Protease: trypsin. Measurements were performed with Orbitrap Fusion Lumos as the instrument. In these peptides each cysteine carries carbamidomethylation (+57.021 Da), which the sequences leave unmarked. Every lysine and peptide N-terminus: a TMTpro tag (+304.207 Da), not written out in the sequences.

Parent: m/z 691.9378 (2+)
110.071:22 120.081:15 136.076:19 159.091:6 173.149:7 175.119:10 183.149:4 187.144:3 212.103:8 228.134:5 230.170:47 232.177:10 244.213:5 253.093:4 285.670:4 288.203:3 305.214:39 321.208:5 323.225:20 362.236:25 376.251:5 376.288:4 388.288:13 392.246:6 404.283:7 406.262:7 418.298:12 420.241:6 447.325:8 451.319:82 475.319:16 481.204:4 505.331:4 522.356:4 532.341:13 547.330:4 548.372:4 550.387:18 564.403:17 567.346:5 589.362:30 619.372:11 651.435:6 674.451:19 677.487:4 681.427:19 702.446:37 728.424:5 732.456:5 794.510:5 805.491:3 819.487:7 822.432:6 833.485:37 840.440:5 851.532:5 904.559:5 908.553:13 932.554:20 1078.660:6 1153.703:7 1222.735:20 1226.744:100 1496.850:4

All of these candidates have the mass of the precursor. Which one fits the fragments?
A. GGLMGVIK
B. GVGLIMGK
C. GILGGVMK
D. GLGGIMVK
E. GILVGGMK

Candidate D, GLGGIMVK. The b and y ions that match come to 7 for A, 3 for B, 7 for C, 13 for D and 5 for E.

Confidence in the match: 99%
Peak annotations: y1 451.319, y2 550.387, y3 681.427, y4 794.510, y5 851.532, y6 908.553, b1 362.236, b2 475.319, b3 532.341, b4 589.362, b5 702.446, b6 833.485, b7 932.554, a2 447.325, a5 674.451, a6 805.491, a7 904.559, LGG internal 228.134, intact tag 305.214
Apparently also in the isolation window: SLNLSLK [z=2] - b2 505.331, y2 564.403, b3 619.372, y3 651.435, b4 732.456, b5 819.487